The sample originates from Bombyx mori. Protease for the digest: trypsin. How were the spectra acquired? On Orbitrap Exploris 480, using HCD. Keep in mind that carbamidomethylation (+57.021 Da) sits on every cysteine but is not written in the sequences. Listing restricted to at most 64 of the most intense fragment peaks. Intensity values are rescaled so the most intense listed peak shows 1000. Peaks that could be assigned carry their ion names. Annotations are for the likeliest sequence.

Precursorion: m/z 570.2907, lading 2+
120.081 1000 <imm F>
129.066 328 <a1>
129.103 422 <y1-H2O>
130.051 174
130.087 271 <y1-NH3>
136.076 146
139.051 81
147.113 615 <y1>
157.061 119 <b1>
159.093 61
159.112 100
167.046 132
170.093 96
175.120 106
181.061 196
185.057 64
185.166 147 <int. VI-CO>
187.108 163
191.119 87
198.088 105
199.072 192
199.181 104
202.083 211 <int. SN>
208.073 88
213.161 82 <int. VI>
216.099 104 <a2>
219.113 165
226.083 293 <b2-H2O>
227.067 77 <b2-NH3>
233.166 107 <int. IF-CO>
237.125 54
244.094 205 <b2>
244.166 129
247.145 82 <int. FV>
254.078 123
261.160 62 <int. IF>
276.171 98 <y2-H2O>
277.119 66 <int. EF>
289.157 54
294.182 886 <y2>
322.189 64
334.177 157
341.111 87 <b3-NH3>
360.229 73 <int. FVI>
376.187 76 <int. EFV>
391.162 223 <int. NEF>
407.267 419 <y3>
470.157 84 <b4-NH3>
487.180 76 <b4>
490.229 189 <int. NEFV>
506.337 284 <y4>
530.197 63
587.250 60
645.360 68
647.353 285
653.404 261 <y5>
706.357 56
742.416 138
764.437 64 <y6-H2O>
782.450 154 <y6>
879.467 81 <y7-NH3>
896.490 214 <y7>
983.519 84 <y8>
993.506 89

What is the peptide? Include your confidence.
- (+42.01)-NSNEFVIFK | 85%

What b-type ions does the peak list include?
b1, b2 and b4.